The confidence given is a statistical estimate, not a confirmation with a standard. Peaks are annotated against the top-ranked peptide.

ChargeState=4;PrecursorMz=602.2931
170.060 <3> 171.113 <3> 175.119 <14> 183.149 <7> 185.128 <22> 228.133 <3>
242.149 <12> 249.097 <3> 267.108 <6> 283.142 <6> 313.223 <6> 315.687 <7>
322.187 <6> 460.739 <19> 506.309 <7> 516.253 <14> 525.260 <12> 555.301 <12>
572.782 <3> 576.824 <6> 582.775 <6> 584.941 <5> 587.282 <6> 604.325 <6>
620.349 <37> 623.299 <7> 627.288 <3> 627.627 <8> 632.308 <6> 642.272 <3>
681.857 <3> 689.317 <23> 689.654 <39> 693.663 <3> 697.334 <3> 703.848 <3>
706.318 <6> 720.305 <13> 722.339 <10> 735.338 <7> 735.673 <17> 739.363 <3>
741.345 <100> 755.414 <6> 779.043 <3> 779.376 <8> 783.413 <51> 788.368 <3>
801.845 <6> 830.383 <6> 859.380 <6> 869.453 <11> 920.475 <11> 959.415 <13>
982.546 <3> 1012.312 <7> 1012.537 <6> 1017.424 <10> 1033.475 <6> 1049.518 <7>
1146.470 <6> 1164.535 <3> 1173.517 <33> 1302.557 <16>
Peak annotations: 175.12: y1, 322.19: y2, 506.31: y4, 620.35: y5, 783.41: y6, 920.48: y7, 460.74: y7^2+, 1049.52: y8, 525.26: y8^2+, 1164.54: y9, 582.78: y9^2+, 632.31: y10^2+, 627.29: y15^3+, 1033.48: y16^2+, 689.32: y16^3+, 722.34: y17^3+, 741.35: y18^3+, 779.04: y19^3+, 185.13: b2, 242.15: b3, 516.25: y8-H2O^2+, 623.30: y10-H2O^2+, 171.11: int. IG, 249.10: int. EH-H2O, 267.11: int. EH, 689.65: y16^3+ 13C
First choice: AIGVWSRDEEVDEHYNAIFR (prob. 99%)
Modifications: none; Chemical formula: C107H156N30O34; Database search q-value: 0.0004; Protein: Phosphate-specific transport system accessory protein PhoU homolog (phoU, B8GYG5); Organism: Caulobacter vibrioides

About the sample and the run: Organism(s): Caulobacter vibrioides NA1000. Experimental condition: strain: NA1000; material: cells; genotype: wild type; time: exponential phase; medium: PYE; extract: SCX fraction, IMAC phosphopeptide enrichment. The protease here was trypsin. Precursors were fragmented using HCD; instrument: Q Exactive.